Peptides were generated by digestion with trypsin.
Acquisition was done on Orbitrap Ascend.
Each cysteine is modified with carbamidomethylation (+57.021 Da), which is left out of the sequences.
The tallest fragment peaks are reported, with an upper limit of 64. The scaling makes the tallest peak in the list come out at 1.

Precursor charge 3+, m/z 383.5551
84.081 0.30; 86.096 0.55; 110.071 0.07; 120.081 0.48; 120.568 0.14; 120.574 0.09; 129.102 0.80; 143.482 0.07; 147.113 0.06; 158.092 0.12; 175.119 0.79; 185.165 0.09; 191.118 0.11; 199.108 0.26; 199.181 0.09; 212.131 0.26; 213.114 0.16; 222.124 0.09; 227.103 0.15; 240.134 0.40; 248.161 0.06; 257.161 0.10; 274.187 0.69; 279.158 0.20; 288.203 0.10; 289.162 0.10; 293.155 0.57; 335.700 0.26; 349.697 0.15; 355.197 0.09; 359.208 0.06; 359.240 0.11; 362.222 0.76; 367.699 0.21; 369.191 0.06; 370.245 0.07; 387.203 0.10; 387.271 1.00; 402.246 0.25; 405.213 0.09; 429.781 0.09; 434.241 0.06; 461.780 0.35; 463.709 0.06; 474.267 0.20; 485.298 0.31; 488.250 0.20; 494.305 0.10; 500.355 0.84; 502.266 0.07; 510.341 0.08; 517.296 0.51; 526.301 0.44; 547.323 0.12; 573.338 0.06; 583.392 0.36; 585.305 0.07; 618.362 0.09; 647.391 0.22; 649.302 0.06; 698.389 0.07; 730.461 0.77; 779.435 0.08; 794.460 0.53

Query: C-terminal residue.
R, arginine.

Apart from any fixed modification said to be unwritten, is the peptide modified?
Yes. Modification(s): oxidation on M5.

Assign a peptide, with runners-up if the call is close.
PEKFM[+15.9949]LLVR (0.99)

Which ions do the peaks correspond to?
Imm-K-NH3 = 84.081 | Imm-L/I = 86.096 | Imm-F = 120.081 | y1-NH3+ = 158.092 | y1+ = 175.119 | a2+ = 199.108 | b2+ = 227.103 | y2-NH3+ = 257.161 | y2+ = 274.187 | b3+ = 355.197 | p-CH4SO+++ = 362.222 | y3-NH3+ = 370.245 | EKF-H2O internal = 387.203 | y3+ = 387.271 | EKF internal = 405.213 | y7-CH4SO++ = 429.781 | y7++ = 461.780 | y8-CH4SO++ = 494.305 | y4+ = 500.355 | b4+ = 502.266 | y8-H2O++ = 517.296 | y8++ = 526.301 | y5-CH4SO+ = 583.392 | b5-CH4SO+ = 585.305 | y5+ = 647.391 | b5+ = 649.302 | b6-CH4SO+ = 698.389 | y6-CH4SO+ = 730.461 | y6+ = 794.460